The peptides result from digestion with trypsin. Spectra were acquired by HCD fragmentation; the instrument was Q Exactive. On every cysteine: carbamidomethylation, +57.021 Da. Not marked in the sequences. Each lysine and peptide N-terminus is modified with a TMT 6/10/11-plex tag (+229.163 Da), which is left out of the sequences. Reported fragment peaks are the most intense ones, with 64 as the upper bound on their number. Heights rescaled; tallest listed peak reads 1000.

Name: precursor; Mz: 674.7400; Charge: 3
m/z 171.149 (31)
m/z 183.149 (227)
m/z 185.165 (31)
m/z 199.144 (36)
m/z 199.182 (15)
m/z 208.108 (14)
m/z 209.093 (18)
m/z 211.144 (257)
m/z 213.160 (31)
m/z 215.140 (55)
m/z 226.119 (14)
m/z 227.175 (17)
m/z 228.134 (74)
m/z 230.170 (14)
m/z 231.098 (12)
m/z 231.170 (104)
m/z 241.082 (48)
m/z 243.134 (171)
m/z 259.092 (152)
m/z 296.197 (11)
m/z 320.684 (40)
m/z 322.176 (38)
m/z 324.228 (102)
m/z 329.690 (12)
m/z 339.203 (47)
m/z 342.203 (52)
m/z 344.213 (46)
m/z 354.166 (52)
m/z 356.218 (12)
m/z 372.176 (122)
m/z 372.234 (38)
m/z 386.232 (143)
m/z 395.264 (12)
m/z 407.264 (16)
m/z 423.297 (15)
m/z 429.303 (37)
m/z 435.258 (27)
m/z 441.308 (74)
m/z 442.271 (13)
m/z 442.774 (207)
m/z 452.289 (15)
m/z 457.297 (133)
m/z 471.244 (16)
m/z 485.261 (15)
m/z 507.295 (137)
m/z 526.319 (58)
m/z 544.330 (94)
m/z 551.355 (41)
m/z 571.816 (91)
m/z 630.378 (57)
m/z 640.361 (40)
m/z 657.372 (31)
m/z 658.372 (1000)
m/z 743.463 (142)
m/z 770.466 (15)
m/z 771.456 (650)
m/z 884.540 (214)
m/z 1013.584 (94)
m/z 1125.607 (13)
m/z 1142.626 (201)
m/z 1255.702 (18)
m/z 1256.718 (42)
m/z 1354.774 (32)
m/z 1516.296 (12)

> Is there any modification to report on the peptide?
No modification to report.

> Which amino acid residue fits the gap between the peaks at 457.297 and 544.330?
With a residue mass of 87.032, serine (S) matches the gap of 87.033.

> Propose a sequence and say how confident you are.
GGISNILEELVVQPLLV
ID confidence: secure
Alternative assignments: none in contention

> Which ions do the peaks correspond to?
y2: 231.170
y4: 441.308
b2: 344.213
b3: 457.297
b4: 544.330
b5: 658.372
b6: 771.456
b7: 884.540
b8: 1013.584
b9: 1142.626
b10: 1255.702
b11: 1354.774
y2-H2O: 213.160
y4-H2O: 423.297
b4-H2O: 526.319
b5-H2O: 640.361
b9-NH3: 1125.607
a3: 429.303
a5: 630.378
a6: 743.463
internal VV-CO: 171.149
internal PL-CO: 183.149
internal VV: 199.144
internal IL-CO: 199.182
internal PL: 211.144
internal LE-CO: 215.140
internal QP: 226.119
internal IL: 227.175
internal NI: 228.134
internal EE-CO: 231.098
internal EE-H2O: 241.082
internal LE: 243.134
internal EE: 259.092
internal PLL: 324.228
internal QPL: 339.203
internal ELV: 342.203
internal LEE-H2O: 354.166
internal ILE: 356.218
internal LEE: 372.176
internal QPLL: 452.289
internal EELV: 471.244
internal ILEE: 485.261
whole tag: 230.170

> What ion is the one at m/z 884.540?
m/z 884.540 is assigned as b7, that is, the first 7 residues (GGISNIL), charge 1+.